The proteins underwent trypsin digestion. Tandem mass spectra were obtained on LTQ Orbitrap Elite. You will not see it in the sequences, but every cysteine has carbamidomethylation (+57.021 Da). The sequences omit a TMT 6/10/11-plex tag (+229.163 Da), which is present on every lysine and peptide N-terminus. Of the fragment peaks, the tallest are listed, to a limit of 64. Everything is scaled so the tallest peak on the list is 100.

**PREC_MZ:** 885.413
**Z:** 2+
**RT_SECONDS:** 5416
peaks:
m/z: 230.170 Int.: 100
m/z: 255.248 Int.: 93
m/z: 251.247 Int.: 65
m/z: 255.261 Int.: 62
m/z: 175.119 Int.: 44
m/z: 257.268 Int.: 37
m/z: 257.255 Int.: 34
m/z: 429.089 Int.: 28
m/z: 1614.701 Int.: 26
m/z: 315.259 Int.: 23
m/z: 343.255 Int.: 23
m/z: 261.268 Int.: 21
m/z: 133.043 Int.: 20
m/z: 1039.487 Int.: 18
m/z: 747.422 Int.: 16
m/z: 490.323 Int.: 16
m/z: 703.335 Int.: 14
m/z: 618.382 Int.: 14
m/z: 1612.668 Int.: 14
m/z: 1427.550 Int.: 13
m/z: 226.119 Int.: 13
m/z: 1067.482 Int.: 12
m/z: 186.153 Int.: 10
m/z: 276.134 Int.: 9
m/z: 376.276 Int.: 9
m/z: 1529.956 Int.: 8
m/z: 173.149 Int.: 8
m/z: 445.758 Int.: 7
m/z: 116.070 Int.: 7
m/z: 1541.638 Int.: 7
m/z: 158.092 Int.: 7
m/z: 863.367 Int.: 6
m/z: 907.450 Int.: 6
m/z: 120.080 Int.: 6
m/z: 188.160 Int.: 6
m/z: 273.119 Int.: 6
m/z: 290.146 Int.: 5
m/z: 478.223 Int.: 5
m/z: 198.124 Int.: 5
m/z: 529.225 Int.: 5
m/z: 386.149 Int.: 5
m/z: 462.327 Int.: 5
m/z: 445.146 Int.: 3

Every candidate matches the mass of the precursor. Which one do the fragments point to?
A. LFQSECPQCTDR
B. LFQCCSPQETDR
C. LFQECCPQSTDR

Candidate C. b and y ions matched: 6 for A, 6 for B and 12 for C.

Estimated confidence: 99%
Peak labels: 230.170 whole tag, 175.119 y1, 315.259 a1, 343.255 b1, 133.043 imm(C(cam)), 1039.487 a6, 747.422 b4, 490.323 b2, 703.335 y6, 618.382 b3, 1427.550 y11, 1067.482 b6, 158.092 y1-NH3, 863.367 y7, 907.450 b5, 120.080 imm(F), 273.119 y2-NH3, 290.146 y2, 478.223 y4, 529.225 internal PQSTD, 386.149 internal CPQ, 462.327 a2